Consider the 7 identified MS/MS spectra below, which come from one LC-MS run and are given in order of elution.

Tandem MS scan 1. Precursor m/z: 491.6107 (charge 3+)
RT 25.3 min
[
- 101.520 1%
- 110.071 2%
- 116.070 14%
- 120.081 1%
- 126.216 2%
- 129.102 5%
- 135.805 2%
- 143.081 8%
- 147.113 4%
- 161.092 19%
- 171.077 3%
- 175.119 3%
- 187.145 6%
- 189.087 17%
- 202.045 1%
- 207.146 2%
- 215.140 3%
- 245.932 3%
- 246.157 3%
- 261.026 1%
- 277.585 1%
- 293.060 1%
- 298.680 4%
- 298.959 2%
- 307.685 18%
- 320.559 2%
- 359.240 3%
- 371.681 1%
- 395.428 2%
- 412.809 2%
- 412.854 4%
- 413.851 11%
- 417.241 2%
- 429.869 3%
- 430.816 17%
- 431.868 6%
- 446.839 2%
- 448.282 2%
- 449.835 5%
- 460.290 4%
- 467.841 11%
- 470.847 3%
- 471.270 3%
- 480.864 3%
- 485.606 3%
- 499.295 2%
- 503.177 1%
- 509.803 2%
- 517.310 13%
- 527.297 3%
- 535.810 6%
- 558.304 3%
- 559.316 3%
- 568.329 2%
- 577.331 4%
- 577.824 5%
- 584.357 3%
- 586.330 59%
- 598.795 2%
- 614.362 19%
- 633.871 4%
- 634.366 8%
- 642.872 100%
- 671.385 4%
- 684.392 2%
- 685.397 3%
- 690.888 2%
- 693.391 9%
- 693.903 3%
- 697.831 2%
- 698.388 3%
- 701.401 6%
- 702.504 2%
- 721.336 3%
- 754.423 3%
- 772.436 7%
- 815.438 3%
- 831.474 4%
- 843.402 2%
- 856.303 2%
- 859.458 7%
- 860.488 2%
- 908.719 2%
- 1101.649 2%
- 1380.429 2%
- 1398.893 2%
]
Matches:
- STITRVNSPGTLAR | 99%
Share of listed intensity explained: 67%; Order not shown by the fragments: none
Matched peaks: {"161.092": "a2+", "171.077": "b2-H2O+", "175.119": "y1+", "187.145": "internal TI-CO", "189.087": "b2+", "215.140": "internal TI", "246.157": "y2+", "298.680": "y6-H2O++", "307.685": "y6++", "359.240": "y3+", "460.290": "y4+", "471.270": "internal TRVN", "485.606": "prec-H2O+++", "499.295": "y5-H2O+", "517.310": "y5+", "527.297": "y10-NH3++", "535.810": "y10++", "559.316": "b5+", "577.331": "y11-H2O++", "577.824": "y11-NH3++", "586.330": "y11++", "614.362": "y6+", "633.871": "y12-H2O++", "634.366": "y12-NH3++", "642.872": "y12++", "684.392": "y13-H2O++", "693.391": "y13++", "701.401": "y7+", "754.423": "b7-H2O+", "772.436": "b7+", "815.438": "y8+", "831.474": "a8+", "859.458": "b8+"}

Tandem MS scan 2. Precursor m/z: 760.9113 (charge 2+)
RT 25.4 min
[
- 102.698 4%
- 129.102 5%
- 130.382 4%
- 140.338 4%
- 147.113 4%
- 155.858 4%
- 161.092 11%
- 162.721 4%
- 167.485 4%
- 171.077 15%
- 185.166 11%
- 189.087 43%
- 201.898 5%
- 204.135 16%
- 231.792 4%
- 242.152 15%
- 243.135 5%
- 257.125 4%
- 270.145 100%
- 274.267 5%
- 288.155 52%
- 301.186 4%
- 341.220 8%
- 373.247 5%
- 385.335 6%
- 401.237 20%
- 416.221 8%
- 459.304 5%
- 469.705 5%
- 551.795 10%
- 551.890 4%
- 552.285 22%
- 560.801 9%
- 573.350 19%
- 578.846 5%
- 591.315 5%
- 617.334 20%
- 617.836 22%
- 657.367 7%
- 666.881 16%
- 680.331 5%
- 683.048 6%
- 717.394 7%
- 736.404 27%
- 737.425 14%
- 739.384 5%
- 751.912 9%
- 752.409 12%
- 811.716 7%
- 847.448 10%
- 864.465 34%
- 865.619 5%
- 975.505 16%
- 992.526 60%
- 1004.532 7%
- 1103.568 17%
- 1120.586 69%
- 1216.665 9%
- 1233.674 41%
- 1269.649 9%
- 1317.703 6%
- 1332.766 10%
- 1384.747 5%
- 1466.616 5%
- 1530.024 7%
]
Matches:
- STVLQQQYNRVGK | 99%
Share of listed intensity explained: 80%; Order not shown by the fragments: R10-V11
Matched peaks: {"129.102": "y1-H2O+", "147.113": "y1+", "161.092": "a2+", "171.077": "b2-H2O+", "189.087": "b2+", "204.135": "y2+", "242.152": "internal LQ", "257.125": "internal QQ", "270.145": "b3-H2O+", "288.155": "b3+", "341.220": "internal VLQ", "373.247": "a4+", "401.237": "b4+", "459.304": "y4+", "552.285": "y9-NH3++", "560.801": "y9++", "573.350": "y5+", "617.334": "y10++", "617.836": "y10++ isotope", "657.367": "b6+", "666.881": "y11++", "717.394": "y12++", "736.404": "y6+", "751.912": "prec-H2O++", "752.409": "prec-NH3++", "847.448": "y7-NH3+", "864.465": "y7+", "975.505": "y8-NH3+", "992.526": "y8+", "1103.568": "y9-NH3+", "1120.586": "y9+", "1216.665": "y10-NH3+", "1233.674": "y10+", "1317.703": "b11+"}

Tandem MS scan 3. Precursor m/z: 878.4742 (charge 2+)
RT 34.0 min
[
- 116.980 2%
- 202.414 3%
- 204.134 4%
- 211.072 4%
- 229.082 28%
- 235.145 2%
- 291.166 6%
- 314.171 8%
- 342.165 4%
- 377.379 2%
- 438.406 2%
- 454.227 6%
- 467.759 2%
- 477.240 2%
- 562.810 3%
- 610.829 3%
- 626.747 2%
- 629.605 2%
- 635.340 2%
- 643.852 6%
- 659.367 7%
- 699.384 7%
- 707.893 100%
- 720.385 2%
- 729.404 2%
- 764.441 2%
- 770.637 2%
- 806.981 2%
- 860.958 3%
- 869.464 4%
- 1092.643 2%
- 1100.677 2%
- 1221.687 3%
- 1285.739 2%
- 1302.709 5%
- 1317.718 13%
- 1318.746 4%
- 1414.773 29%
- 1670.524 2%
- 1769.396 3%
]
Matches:
- [Acetyl]-EGIPPQQQRLIYSGK | 99%
Share of listed intensity explained: 79%; Order not shown by the fragments: E1-G2, Q6-I11, G14-K15
Matched peaks: {"204.134": "y2+", "211.072": "b2-H2O+", "229.082": "b2+", "291.166": "y3+", "314.171": "a3+", "342.165": "b3+", "454.227": "y4+", "610.829": "y10++", "659.367": "y11++", "699.384": "y12-NH3++", "707.893": "y12++", "764.441": "y13++", "869.464": "prec-H2O++", "1302.709": "b11+", "1317.718": "y11+", "1414.773": "y12+"}

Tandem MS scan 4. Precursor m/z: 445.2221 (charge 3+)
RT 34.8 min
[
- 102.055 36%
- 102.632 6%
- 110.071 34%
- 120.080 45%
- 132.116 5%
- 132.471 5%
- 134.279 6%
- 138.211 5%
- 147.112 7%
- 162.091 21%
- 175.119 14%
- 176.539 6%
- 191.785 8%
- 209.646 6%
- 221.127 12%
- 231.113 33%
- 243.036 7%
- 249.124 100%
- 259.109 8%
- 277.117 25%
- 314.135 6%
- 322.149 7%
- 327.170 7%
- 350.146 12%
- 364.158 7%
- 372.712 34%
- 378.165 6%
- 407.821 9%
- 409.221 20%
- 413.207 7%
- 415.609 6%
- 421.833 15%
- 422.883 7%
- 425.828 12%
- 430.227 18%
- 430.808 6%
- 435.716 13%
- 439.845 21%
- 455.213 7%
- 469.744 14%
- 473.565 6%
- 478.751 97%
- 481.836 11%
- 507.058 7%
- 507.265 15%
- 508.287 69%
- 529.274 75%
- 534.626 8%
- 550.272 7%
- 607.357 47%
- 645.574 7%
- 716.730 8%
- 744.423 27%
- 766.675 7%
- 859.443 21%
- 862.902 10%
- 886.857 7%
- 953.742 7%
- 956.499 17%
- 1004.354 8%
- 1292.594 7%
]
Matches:
- [Acetyl]-SFTPDHVVYAR | 99%
Share of listed intensity explained: 67%; Order not shown by the fragments: S1-F2, Y9-A10
Matched peaks: {"102.055": "a1+", "110.071": "imm H", "120.080": "imm F", "175.119": "y1+", "249.124": "a2+", "259.109": "b2-H2O+", "277.117": "b2+", "314.135": "internal TPD", "350.146": "internal PDH", "364.158": "b6++", "372.712": "y6++", "378.165": "b3+", "409.221": "y3+", "430.227": "y7++", "469.744": "y8-H2O++", "478.751": "y8++", "508.287": "y4+", "529.274": "y9++", "607.357": "y5+", "744.423": "y6+", "859.443": "y7+", "956.499": "y8+"}

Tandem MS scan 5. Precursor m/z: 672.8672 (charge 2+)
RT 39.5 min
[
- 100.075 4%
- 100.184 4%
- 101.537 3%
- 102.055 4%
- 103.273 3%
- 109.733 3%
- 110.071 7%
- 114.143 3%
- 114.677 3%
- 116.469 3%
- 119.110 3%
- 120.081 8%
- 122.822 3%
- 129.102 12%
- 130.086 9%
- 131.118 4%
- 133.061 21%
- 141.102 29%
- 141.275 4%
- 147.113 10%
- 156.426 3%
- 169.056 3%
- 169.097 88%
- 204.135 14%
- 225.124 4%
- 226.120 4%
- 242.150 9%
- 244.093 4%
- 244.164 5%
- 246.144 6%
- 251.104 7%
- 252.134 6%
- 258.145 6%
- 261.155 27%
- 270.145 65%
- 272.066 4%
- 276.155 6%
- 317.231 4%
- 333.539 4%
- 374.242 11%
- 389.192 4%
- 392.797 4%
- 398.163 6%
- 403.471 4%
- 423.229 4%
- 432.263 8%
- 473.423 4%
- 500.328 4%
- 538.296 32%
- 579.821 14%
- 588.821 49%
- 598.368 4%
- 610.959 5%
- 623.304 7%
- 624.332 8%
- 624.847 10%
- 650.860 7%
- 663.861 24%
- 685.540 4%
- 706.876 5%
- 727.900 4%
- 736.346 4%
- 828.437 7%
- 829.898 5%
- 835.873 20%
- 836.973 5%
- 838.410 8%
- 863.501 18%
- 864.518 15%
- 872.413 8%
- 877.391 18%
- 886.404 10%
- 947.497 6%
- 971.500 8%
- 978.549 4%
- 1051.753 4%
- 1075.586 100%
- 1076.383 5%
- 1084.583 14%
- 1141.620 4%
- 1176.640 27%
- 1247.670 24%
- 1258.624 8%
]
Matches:
- PATPDFRSVLGGK | 99%
Share of listed intensity explained: 66%; Order not shown by the fragments: F6-S8
Matched peaks: {"120.081": "imm F", "129.102": "y1-H2O+", "130.086": "y1-NH3+", "141.102": "a2+", "147.113": "y1+", "169.097": "b2+", "204.135": "y2+", "242.150": "a3+", "252.134": "b3-H2O+", "261.155": "y3+", "270.145": "b3+", "374.242": "y4+", "432.263": "y8++", "538.296": "y10++", "579.821": "y11-H2O++", "588.821": "y11++", "624.332": "y12++", "663.861": "prec-H2O++", "863.501": "y8+", "872.413": "b8+", "971.500": "b9+", "978.549": "y9+", "1075.586": "y10+", "1084.583": "b10+", "1141.620": "b11+", "1176.640": "y11+", "1247.670": "y12+"}

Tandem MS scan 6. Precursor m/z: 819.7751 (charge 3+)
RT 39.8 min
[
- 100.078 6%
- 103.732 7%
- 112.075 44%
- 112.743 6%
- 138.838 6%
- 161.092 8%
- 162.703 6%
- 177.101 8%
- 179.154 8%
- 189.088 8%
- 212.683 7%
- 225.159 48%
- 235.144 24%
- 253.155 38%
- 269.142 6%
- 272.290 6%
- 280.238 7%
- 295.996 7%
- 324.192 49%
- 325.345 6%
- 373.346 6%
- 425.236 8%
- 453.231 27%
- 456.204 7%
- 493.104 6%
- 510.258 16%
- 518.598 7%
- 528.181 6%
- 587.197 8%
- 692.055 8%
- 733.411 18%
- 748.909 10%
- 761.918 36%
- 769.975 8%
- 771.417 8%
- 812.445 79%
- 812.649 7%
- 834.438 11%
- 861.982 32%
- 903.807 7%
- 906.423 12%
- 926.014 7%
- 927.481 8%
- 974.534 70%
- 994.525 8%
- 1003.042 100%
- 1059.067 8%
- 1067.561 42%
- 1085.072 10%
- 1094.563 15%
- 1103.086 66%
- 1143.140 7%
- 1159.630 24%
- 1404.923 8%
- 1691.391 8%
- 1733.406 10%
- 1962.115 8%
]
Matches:
- [Acetyl]-PLAEGPQVTGPIEVPAARAEERK | 90%
Share of listed intensity explained: 75%; Order not shown by the fragments: P11-K23
Matched peaks: {"112.075": "a1+", "225.159": "a2+", "235.144": "b2-H2O+", "253.155": "b2+", "324.192": "b3+", "425.236": "a4+", "453.231": "b4+", "510.258": "b5+", "733.411": "y13++", "761.918": "y14++", "771.417": "y6-NH3+", "812.445": "y15++", "834.438": "b8+", "861.982": "y16++", "926.014": "y17++", "974.534": "y18++", "994.525": "y19-NH3++", "1003.042": "y19++", "1059.067": "y20-NH3++", "1067.561": "y20++", "1094.563": "y21-NH3++", "1103.086": "y21++", "1159.630": "y22++"}

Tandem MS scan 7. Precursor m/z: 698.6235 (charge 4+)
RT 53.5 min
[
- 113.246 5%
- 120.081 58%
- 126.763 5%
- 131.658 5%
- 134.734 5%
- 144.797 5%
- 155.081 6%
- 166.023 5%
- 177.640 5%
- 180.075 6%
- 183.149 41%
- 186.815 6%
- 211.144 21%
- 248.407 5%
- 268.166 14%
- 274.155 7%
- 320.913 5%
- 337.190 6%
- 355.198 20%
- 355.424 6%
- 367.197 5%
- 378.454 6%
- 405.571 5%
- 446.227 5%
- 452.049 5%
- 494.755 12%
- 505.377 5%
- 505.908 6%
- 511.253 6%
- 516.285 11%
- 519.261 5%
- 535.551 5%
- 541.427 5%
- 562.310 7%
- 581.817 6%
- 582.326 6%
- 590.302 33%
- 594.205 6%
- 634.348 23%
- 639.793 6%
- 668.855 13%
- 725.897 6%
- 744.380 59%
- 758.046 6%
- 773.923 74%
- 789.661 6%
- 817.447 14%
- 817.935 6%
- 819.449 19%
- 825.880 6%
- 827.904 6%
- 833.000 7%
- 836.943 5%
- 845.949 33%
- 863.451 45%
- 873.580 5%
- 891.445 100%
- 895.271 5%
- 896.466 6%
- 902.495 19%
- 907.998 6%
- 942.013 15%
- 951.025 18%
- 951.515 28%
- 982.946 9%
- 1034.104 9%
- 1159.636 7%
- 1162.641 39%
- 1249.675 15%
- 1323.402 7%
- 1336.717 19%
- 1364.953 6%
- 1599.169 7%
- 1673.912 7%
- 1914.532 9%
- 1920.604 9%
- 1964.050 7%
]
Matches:
- RTFGGAPGFPLGSPLSSPVFPRAGFGSK | 90%
Share of listed intensity explained: 70%; Order not shown by the fragments: R1-G5, P7-G8, P14-L15, P18-F20, P21-K28
Matched peaks: {"120.081": "imm F", "155.081": "internal PG", "183.149": "internal PL-CO", "211.144": "internal PL", "268.166": "internal PLG", "355.198": "internal PLGS", "446.227": "b9++", "494.755": "b10++", "516.285": "y15+++", "519.261": "b5+", "562.310": "a6+", "581.817": "y11++", "590.302": "b6+", "634.348": "y19+++", "668.855": "y13++", "744.380": "b8+", "773.923": "y15++", "817.447": "y16++", "819.449": "y8+", "836.943": "y17-H2O++", "845.949": "y17++", "863.451": "a9+", "891.445": "b9+", "902.495": "y18++", "942.013": "y19-H2O++", "951.025": "y19++", "1162.641": "y11+", "1249.675": "y12+", "1336.717": "y13+"}

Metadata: The sample under study is from Homo sapiens. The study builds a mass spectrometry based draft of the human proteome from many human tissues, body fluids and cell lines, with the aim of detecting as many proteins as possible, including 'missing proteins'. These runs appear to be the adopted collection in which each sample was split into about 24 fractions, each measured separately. The peptides come from proteins digested with trypsin. Peptides were fragmented with HCD.